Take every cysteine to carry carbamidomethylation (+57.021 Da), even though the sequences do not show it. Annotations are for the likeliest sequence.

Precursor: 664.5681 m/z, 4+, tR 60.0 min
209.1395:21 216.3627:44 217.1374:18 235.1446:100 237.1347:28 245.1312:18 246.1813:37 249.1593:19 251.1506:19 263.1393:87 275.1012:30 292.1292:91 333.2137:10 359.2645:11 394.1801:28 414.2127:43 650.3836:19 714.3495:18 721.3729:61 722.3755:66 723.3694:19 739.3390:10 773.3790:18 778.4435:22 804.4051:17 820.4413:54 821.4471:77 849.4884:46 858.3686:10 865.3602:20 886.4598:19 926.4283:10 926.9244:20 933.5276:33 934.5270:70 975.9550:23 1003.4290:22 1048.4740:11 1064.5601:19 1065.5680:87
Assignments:
- 292.1292: b2
- 849.4884: y7
- 414.2127: internal YIH
- 246.1813: y2
- 275.1012: b2-NH3
- 975.9550: y16 2+
- 1003.4290: b16 2+
- 778.4435: y6
- 926.9244: y15 2+ 13C
- 650.3836: y5
- 714.3495: y12-NH3 2+
- 804.4051: b6
- 359.2645: y3
- 1048.4740: b8
- 926.4283: y15 2+
Leading candidate: YQYIHVDEYQDTNHAQYQLVK, probability 90%
Elemental formula: C120H171N31O38
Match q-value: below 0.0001
Protein match: ATP-dependent DNA helicase (pcrA, A0AAX1K3J8)
Position in protein: 212-232
Order not shown by the fragments: Y1-Q2, Y3-H5, D7-E8, Y9-H14, Y17-Q18, V20-K21
Likely co-fragmented peptide: VYMLVTTADSVK (2+), giving b2 263.1393, y3 333.2137, b3 394.1801, y7 721.3729, y8 820.4413, y9 933.5276, y10 1064.5601

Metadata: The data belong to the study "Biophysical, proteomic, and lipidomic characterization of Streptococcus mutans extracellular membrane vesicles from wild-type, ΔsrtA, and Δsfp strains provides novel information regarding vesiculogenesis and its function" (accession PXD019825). The sample comes from Streptococcus mutans serotype C. The sample: material: cytoplasmic membrane; medium: Terleckyj defined medium; genotype: srtA deletion. The protein sample was treated with trypsin for digestion. What were the spectra measured on? Q Exactive HF.